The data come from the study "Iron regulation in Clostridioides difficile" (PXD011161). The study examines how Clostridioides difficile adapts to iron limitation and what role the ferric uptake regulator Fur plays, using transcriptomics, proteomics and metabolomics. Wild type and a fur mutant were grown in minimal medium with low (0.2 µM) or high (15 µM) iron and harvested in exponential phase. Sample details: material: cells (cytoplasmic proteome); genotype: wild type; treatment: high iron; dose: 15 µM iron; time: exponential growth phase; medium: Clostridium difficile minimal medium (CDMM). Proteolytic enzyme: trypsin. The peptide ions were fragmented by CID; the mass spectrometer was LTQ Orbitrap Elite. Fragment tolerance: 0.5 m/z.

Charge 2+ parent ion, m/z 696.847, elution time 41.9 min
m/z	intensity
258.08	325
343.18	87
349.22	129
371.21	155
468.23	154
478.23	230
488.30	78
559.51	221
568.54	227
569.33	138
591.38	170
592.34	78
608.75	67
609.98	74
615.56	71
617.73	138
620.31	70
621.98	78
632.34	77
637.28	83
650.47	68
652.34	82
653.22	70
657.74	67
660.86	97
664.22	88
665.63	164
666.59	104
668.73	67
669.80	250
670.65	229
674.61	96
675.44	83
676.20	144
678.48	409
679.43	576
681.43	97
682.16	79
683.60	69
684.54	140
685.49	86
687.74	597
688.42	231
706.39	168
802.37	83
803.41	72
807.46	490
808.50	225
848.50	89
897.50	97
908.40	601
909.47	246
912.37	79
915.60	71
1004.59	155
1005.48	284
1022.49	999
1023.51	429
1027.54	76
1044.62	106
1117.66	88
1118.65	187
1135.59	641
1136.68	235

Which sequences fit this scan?
TGVLNTTDIESDK
P(correct): 0.99

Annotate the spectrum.
258.08	b3
343.18	a4
349.22	y3
371.21	b4
468.23	b5-NH3
478.23	y4
568.54	y10(2+) or b6-H2O
591.38	y5
592.34	y5 13C
687.74	precursor-H2O(2+)
706.39	y6
802.37	b8
807.46	y7
808.50	y7 13C
897.50	b9-H2O
908.40	y8
909.47	y8 13C
915.60	b9
1005.48	y9-NH3
1022.49	y9
1023.51	y9 13C
1027.54	b10-NH3
1044.62	b10
1117.66	y10-H2O
1118.65	y10-NH3
1135.59	y10
1136.68	y10 13C

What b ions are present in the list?
b3, b4, b8, b9 and b10.

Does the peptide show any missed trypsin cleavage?
None were missed.

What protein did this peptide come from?
Calcium-binding adhesion protein (SAMEA1402399_00753, A0AB74Q8X4), residues 1152 to 1164 (not unique: other genes encoding it, 6).